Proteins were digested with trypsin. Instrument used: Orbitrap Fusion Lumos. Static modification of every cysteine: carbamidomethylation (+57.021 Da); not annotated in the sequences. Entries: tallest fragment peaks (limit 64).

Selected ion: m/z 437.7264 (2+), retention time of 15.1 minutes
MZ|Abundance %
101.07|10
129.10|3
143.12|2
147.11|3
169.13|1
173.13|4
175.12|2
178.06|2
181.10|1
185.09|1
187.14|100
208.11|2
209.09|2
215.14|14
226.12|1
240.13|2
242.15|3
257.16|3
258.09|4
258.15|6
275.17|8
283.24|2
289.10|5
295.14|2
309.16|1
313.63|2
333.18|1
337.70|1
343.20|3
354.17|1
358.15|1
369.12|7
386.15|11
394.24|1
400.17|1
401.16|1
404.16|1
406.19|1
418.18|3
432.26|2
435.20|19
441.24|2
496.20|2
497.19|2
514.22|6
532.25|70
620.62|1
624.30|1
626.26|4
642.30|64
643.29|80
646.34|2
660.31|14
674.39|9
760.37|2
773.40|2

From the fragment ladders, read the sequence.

The uncharged mass of the precursor at m/z 437.7264 (2+) is 873.438 Da.

Stepping through the y ions from the C-terminus, beginning from water plus a proton (19.018):
y1 147.11: +128.09 = K
y2 275.17: +128.06 = Q
y3 435.20: +160.03 = C(+57.02)
y4 532.25: +97.05 = P
y5 660.31: +128.06 = Q
y6 773.40: +113.09 = L/I
Step from the final y ion to the whole peptide (MH+): 101.05 = T

With a proton (1.007) as the starting point, the b ladder from the N-terminus reads:
b2 215.14: +214.13 = a gap (could be L/I + T, in either order)
b3 343.20: +128.06 = Q

TIQPCQK matches; calculated mass 873.438 Da. These steps cannot tell L from I.

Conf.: firm
Identified fragments:
* 101.07 = immonium Q
* 129.10 = y1-H2O
* 147.11 = y1
* 187.14 = a2
* 215.14 = b2
* 226.12 = int QP
* 242.15 = int IQ
* 257.16 = y2-H2O
* 258.09 = int PC
* 258.15 = y2-NH3
* 275.17 = y2
* 289.10 = int CQ
* 343.20 = b3
* 386.15 = int QPC
* 418.18 = y3-NH3
* 435.20 = y3
* 532.25 = y4
* 643.29 = y5-NH3
* 660.31 = y5
* 773.40 = y6